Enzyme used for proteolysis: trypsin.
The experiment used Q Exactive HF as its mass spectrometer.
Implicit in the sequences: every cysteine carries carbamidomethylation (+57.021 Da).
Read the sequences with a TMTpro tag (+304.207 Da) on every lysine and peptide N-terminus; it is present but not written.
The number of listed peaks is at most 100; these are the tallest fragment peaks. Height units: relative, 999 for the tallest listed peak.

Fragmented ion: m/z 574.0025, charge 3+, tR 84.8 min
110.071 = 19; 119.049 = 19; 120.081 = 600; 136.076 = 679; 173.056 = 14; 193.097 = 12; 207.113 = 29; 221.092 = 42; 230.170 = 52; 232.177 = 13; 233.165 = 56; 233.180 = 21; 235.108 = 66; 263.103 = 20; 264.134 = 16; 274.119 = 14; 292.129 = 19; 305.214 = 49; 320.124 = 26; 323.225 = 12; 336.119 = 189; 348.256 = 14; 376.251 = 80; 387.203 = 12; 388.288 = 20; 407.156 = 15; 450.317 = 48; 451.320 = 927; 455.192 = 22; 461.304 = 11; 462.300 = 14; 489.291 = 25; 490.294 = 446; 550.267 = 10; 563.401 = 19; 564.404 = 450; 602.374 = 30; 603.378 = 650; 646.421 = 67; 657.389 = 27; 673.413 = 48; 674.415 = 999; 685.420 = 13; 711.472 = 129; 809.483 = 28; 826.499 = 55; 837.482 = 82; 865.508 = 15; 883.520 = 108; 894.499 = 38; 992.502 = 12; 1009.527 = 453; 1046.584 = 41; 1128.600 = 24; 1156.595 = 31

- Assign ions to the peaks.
  674.415 [b4], 451.320 [y1], 136.076 [imm Y], 603.378 [b3], 120.081 [imm F], 1009.527 [b7], 564.404 [y2], 490.294 [b2], 336.119 [int YGD], 711.472 [y3], 883.520 [y5], 837.482 [b5], 376.251 [b1], 646.421 [a4], 235.108 [int AY], 826.499 [y4], 305.214 [tag ion], 221.092 [int YG], 1046.584 [y6], 894.499 [b6], 1156.595 [b8], 207.113 [int AY-CO], 809.483 [a5], 657.389 [b4-NH3], 320.124 [int GDF], 1128.600 [a8], 263.103 [int DF], 292.129 [int AYG], 407.156 [int AYGD], 865.508 [y5-H2O], 348.256 [a1], 462.300 [a2], 173.056 [int GD], 992.502 [b7-NH3], 193.097 [int YG-CO]

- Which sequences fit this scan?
  - ANLAYGDFIK	99%

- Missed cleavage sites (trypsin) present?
  Zero missed sites.

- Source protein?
  Phosphatidylinositol transfer protein, membrane-associated 2 (Pitpnm2, A0A8I6AUE0), residues 532 to 541.